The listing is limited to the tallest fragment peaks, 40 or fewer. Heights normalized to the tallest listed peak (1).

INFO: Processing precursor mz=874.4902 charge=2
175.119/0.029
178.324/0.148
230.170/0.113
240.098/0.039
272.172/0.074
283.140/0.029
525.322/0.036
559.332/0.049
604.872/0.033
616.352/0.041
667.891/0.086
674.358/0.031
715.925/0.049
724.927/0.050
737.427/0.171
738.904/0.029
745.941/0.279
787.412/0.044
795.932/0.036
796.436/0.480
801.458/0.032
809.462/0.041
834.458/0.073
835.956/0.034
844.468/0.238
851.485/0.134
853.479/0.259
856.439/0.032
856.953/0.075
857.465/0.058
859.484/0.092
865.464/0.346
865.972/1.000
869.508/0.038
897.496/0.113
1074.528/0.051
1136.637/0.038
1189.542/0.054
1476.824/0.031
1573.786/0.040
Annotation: 175.119 [y1+], 272.172 [y2+], 525.322 [y4+], 851.485 [y8+], 604.872 [y9++], 745.941 [y12++], 897.496 [b6+], 1136.637 [b9+], 1476.824 [b12+], 738.904 [b12++], 834.458 [y8-NH3+], 737.427 [y12-NH3++], 801.458 [y13-NH3++], 240.098 [b2-H2O+], 869.508 [a6+], 865.972 [precursor-NH3++], 283.140 [int(QPG)], 230.170 [cleaved tag]
Suggested sequence: [+42.0106]-SQPGQK[+229.1629]PAASPRPR [99%]
Modified residues: acetylation on the N-terminus and a TMT 6/10/11-plex tag on K6; Chemical formula: C72[13C]4H127N24[15N]O22; Calculated mass: 1746.9692 Da; Precursor error: -1.9 ppm; Explained intensity: 50%; Bond coverage: 7 of 13; Source protein: Isoform 5 of Calpastatin (CAST, P20810-5); Protein's organism: Homo sapiens; Precursor neutral mass: 1746.966 Da

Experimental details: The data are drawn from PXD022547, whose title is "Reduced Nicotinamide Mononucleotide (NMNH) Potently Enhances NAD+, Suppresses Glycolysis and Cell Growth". Biological source: Homo sapiens. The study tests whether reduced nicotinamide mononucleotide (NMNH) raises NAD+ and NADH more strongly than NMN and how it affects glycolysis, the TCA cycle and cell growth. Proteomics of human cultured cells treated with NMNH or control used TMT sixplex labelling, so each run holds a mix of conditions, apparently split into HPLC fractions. Experimental condition: material: cultured cells. Digestion enzyme: trypsin. The instrument was Orbitrap Fusion Lumos, and the fragmentation method was HCD.